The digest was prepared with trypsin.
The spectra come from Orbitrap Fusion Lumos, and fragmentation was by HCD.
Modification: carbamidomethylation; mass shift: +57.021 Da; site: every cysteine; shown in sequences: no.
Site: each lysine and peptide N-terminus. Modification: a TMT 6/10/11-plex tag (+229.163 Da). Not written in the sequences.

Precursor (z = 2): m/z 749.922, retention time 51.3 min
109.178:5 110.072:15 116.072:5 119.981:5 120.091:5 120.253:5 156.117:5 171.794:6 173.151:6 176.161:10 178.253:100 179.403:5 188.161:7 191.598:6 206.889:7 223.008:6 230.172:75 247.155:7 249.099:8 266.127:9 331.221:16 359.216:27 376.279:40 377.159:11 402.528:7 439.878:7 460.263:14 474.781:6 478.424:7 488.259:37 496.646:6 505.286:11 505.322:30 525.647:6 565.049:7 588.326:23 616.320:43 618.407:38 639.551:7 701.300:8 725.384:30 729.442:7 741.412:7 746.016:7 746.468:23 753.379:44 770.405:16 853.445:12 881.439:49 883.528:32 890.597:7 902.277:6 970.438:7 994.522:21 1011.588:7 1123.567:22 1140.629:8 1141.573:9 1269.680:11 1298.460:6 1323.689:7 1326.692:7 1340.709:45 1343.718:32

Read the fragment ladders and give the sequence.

The 2+ precursor ion, m/z 749.922, has neutral mass 1497.829 Da.

y ladder, starting at 19.018 for water plus a proton, read from the C-terminus:
y1 376.279: +357.261 = K(+229.16)
y2 505.322: +129.043 = E
y3 618.407: +113.085 = L/I
y4 746.468: +128.061 = Q
y5 883.528: +137.060 = H
y6 1011.588: +128.060 = Q
y7 1140.629: +129.041 = E
MH+ exceeds the last y ion by 358.21, corresponding to E with the terminal +229.16

Reading the b ions from the N-terminus, with a proton (1.007) as the start:
b1 359.216: +358.209 = E with the terminal +229.16
b2 488.259: +129.043 = E
b3 616.320: +128.061 = Q
b4 753.379: +137.059 = H
b5 881.439: +128.060 = Q
b6 994.522: +113.083 = L/I
b7 1123.567: +129.045 = E
Gap from the last b ion to MH+ - H2O: 357.26 = K(+229.16)

Calculated mass 1497.819 Da; matched peptide EEQHQLEK. Caveat: nothing in these steps tells L from I.

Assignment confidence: 99%
Peak labels: {"y1 +K": 376.28, "y2 +E": 505.32, "y3 +L": 618.41, "y4 +Q": 746.47, "y5 +H": 883.53, "y6 +Q": 1011.59, "y7 +E": 1140.63, "b1 +E": 359.22, "b2 +E": 488.26, "b3 +Q": 616.32, "b4 +H": 753.38, "b5 +Q": 881.44, "b6 +L": 994.52, "b7 +E": 1123.57, "y4-NH3": 729.44, "a1": 331.22, "a2": 460.26, "a3": 588.33, "a4": 725.38, "a5": 853.45, "prec-NH3²⁺": 741.41, "int. QH": 266.13, "imm. H": 110.07, "intact tag": 230.17}